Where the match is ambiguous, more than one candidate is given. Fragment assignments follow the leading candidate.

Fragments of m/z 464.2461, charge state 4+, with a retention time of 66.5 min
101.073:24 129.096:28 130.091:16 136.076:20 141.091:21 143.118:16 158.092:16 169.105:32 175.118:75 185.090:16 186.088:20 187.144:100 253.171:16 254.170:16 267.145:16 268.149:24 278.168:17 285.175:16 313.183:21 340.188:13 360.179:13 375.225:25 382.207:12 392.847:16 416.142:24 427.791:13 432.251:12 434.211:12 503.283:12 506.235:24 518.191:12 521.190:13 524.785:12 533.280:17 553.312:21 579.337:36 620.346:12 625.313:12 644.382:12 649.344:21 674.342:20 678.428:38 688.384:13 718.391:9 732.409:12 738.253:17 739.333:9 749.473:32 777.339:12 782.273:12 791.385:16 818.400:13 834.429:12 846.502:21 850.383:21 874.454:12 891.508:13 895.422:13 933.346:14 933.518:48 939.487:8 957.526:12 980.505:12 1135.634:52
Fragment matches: y1 175.118, y4 432.251, y9 957.526, b2 186.088, b4 382.207, b3-H2O 267.145, a2 158.092
ID: NAVPFDPRPPMVTSGLR
Match probability: 90%
Chemical formula: C82H132N24O23S; Precursor mass error: -3.5 ppm; Explained intensity: 13%; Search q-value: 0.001; Source protein: Serine hydroxymethyltransferase (glyA, Q93PM7); Taxon: Corynebacterium glutamicum; Observed mass: 1852.955 Da; Residues whose order the peaks leave open: N1-A2, V3-P4, F5-R8, P9-T13, S14-L16

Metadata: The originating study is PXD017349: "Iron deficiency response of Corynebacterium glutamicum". Origin (species): Corynebacterium glutamicum ATCC 13032. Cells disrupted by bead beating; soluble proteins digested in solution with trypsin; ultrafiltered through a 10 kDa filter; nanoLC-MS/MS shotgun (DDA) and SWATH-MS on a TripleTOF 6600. The sample: strain: ATCC 13032; genotype: wild type; material: cells; medium: glucose minimal medium; time: late exponential phase; treatment: regular iron; dose: 36 µM iron. The proteins were cleaved with trypsin. Spectrometer: TripleTOF 6600.